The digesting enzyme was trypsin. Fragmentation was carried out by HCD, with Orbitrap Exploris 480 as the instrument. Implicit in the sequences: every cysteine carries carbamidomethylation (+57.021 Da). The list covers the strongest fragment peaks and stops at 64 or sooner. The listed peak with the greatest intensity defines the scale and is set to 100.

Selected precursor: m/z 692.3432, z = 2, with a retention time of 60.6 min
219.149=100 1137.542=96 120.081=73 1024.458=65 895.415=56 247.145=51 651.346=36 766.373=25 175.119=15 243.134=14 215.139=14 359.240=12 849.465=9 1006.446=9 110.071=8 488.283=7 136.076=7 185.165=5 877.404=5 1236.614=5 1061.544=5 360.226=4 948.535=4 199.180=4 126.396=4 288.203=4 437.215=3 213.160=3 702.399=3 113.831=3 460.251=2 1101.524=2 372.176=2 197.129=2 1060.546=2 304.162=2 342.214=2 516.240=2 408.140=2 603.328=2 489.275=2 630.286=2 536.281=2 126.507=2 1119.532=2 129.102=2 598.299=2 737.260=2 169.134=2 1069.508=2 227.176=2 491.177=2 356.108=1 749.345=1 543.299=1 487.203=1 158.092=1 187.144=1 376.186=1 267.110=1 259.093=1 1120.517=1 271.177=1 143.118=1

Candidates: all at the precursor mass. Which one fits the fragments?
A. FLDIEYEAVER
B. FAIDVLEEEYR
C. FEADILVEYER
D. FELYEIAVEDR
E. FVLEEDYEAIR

Select E (FVLEEDYEAIR). The b and y ion matches total 7 for A, 2 for B, 3 for C, 2 for D and 13 for E.

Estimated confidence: 0.99
Fragment annotation:
219.149  a2
1137.542  y9
120.081  imm F
1024.458  y8
895.415  y7
247.145  b2
651.346  y5
766.373  y6
175.119  y1
243.134  internal LE
215.139  internal LE-CO
359.240  y3
1006.446  y8-H2O
488.283  y4
136.076  imm Y
185.165  internal VL-CO
877.404  y7-H2O
1236.614  y10
360.226  b3
288.203  y2
213.160  internal VL
372.176  internal LEE
342.214  b3-H2O
408.140  internal EDY
489.275  b4
1119.532  y9-H2O
749.345  y6-NH3
487.203  internal LEED
158.092  y1-NH3
259.093  internal EE
1120.517  y9-NH3
271.177  y2-NH3